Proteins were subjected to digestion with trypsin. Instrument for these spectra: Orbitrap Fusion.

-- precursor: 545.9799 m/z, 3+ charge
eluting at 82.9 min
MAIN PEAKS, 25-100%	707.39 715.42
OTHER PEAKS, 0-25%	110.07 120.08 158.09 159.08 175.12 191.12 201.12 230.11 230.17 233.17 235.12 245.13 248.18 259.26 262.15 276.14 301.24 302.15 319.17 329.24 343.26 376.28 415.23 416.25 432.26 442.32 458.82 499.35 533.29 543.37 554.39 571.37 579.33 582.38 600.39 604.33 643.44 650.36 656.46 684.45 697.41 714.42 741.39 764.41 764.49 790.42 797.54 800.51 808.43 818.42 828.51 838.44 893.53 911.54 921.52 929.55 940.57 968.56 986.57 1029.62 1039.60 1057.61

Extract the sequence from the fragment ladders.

Neutral mass 1634.918 Da (precursor m/z 545.9799, 3+).

Starting from water plus a proton (19.018), the y series reads from the C-terminus:
y1 175.12: +156.10 = R
y2 262.15: +87.03 = S
y3 319.17: +57.02 = G
y4 432.26: +113.09 = L/I
y5 579.33: +147.07 = F
y6 650.36: +71.03 = A
y7 707.39: +57.03 = G
y8 808.43: +101.04 = T
y9 921.52: +113.09 = L/I
Difference between MH+ and the last y ion: 714.41 = residues left unassigned

Series: b; read from: N-terminus; start: a proton (1.007):
b1 329.24: +328.23 = V with the terminal +229.16
b2 442.32: +113.08 = L/I
b3 499.35: +57.03 = G
b4 600.39: +101.04 = T
b5 715.42: +115.03 = a mass that would fit D
b6 828.51: +113.09 = L/I
b7 929.55: +101.04 = T
b8 986.57: +57.02 = G
b9 1057.61: +71.04 = A

The steps fix [TMT6plex]-VLGT<115.03>LTGAFLGSR, where a mass stands for residues that they leave open. Each L may be isoleucine.

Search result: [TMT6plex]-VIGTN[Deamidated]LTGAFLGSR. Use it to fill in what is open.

Gap 115.03 -> N[Deamidated] (115.027)
The whole peptide comes to 1634.919 Da, against 1634.918 measured.

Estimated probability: 0.99
Interpreted peaks: F immonium (120.08), y1-NH3+ (158.09), internal GT (159.08), y1+ (175.12), internal TGA (230.11), tag ion (230.17), y2-NH3+ (245.13), y2+ (262.15), internal GAF (276.14), a1+ (301.24), y3-NH3+ (302.15), y3+ (319.17), b1+ (329.24), y4-NH3+ (415.23), y4+ (432.26), b2+ (442.32), b3+ (499.35), y5+ (579.33), b4-H2O+ (582.38), b4+ (600.39), y6+ (650.36), b5-H2O+ (697.41), y7+ (707.39), b5+ (715.42), y8-H2O+ (790.42), a6+ (800.51), y8+ (808.43), b6+ (828.51), b7-H2O+ (911.54), y9+ (921.52), b7+ (929.55), b8-H2O+ (968.56), b8+ (986.57), a9+ (1029.62), b9-H2O+ (1039.60), b9+ (1057.61)